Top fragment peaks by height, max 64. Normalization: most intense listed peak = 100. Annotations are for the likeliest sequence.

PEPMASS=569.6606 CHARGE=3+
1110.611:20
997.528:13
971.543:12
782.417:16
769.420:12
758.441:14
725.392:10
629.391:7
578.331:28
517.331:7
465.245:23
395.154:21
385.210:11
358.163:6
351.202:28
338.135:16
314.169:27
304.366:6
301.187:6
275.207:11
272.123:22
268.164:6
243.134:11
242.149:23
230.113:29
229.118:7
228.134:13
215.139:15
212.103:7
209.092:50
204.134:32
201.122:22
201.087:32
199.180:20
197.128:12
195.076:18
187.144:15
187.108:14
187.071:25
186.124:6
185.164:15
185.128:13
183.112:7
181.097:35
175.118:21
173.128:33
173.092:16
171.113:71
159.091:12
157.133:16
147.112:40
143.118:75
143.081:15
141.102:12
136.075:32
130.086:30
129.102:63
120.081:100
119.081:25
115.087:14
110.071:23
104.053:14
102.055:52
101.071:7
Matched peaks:
- y1, 147.11
- y4, 517.33
- y6, 769.42
- y6++, 385.21
- y8, 997.53
- y9, 1110.61
- b2, 171.11
- b3, 242.15
- y1-H2O, 129.10
- y1-NH3, 130.09
- a2, 143.12
- internal-AAE, 272.12
- internal-AEL, 314.17
- Imm-E, 102.06
- Imm-H, 110.07
Proposed peptide: VAAELILDIHDKLEK
Confidence in the match: very strong
Modifications: none | Molecular formula: C77H131N19O24 | Theoretical neutral mass: 1705.9614 Da | Share of listed intensity explained: 35% | Bonds covered: 7 of 14 | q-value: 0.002 | Protein: Eukaryotic translation initiation factor 3 subunit E N-terminal domain-containing protein (PCOR1329_LOCUS15089, A0ABN9QUK4) | Location: 208-222 | Measured neutral mass: 1705.960 Da

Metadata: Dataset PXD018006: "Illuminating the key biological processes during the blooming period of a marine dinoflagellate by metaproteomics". The sample is from Prorocentrum donghaiense. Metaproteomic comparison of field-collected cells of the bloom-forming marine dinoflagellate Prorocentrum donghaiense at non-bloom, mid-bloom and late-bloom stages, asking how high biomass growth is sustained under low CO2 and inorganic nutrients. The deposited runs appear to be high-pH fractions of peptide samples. Experimental condition: material: cells (field phytoplankton); setting: coastal sea, dinoflagellate bloom area; extract: tryptic peptides, high-pH reversed-phase fraction. The proteins had been digested by trypsin. Peptides were fragmented with HCD and the spectra were recorded on Q Exactive HF.